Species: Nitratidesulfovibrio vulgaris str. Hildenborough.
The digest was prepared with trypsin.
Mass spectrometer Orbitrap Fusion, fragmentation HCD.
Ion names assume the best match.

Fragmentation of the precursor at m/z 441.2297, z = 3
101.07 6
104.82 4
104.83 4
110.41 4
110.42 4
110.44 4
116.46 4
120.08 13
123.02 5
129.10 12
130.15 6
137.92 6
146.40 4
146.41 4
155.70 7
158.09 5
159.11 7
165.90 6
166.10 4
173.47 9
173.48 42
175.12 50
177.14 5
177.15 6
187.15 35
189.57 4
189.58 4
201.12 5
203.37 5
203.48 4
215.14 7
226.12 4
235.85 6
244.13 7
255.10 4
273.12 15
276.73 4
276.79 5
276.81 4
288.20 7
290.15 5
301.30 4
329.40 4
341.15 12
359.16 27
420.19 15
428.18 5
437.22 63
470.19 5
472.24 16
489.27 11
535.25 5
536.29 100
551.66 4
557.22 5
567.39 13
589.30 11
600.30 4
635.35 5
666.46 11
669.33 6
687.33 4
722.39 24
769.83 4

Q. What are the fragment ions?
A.
175.12,y1
290.15,y2
437.22,y3
536.29,y4
635.35,y5
722.39,y6
244.13,b2
359.16,b3
472.24,b4
600.30,b5
687.33,b6
158.09,y1-17
273.12,y2-17
420.19,y3-17
226.12,b2-18
341.15,b3-18
669.33,b6-18
101.07,Imm-Q
120.08,Imm-F

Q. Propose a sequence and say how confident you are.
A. DKDIQSVVFDR
Assignment confidence: 99%
Could also be: -

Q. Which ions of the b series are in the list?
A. b2, b3, b4, b5 and b6.